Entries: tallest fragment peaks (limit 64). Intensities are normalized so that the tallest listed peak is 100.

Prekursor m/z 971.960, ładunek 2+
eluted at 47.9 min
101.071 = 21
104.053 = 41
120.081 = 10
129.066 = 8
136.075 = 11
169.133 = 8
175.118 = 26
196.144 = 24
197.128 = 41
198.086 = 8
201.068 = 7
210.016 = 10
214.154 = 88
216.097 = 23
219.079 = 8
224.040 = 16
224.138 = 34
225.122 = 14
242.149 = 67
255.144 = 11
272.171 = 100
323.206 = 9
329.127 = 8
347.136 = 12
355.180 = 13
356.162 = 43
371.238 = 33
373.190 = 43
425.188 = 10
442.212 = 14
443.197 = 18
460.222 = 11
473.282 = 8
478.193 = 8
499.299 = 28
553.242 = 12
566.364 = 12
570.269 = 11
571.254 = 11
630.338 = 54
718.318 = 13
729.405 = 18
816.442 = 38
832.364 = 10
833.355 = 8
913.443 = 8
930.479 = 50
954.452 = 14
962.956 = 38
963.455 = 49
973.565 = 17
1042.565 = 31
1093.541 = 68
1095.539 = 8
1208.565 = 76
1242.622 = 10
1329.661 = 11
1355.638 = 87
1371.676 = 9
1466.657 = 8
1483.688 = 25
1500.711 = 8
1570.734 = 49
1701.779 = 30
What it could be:
  QLMSQFDYNSVMQVPR - secure
Molecular formula: C84H131N23O26S2; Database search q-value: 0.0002; Precursor neutral mass: 1941.905 Da; Stretches of unproven order: Q1-L2
What each peak is:
101.071 = 21 = a1
104.053 = 41 = imm M
120.081 = 10 = imm F
129.066 = 8 = ?
136.075 = 11 = imm Y
169.133 = 8 = internal-VP-CO
175.118 = 26 = y1
196.144 = 24 = ?
197.128 = 41 = internal-VP
198.086 = 8 = internal-SQ-H2O
201.068 = 7 = internal-MS-H2O
210.016 = 10 = ?
214.154 = 88 = a2
216.097 = 23 = internal-SQ
219.079 = 8 = internal-MS
224.040 = 16 = ?
224.138 = 34 = b2-H2O
225.122 = 14 = b2-NH3
242.149 = 67 = b2
255.144 = 11 = y2-NH3
272.171 = 100 = y2
323.206 = 9 = ?
329.127 = 8 = internal-MSQ-H2O
347.136 = 12 = internal-MSQ
355.180 = 13 = b3-H2O
356.162 = 43 = b3-NH3
371.238 = 33 = y3
373.190 = 43 = b3
425.188 = 10 = ?
442.212 = 14 = b4-H2O
443.197 = 18 = b4-NH3
460.222 = 11 = b4
473.282 = 8 = ?
478.193 = 8 = internal-SQFD
499.299 = 28 = y4
553.242 = 12 = ?
566.364 = 12 = ?
570.269 = 11 = b5-H2O
571.254 = 11 = b5-NH3
630.338 = 54 = y5
718.318 = 13 = b6-NH3
729.405 = 18 = y6
816.442 = 38 = y7
832.364 = 10 = b7-H2O
833.355 = 8 = b7-NH3
913.443 = 8 = y8-NH3
930.479 = 50 = y8
954.452 = 14 = ?
962.956 = 38 = parent-H2O++
963.455 = 49 = parent-NH3++
973.565 = 17 = ?
1042.565 = 31 = ?
1093.541 = 68 = y9
1095.539 = 8 = ?
1208.565 = 76 = y10
1242.622 = 10 = ?
1329.661 = 11 = ?
1355.638 = 87 = y11
1371.676 = 9 = ?
1466.657 = 8 = y12-NH3
1483.688 = 25 = y12
1500.711 = 8 = ?
1570.734 = 49 = y13
1701.779 = 30 = y14

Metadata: The peptides come from proteins digested with trypsin. MS/MS acquired on Q Exactive HF.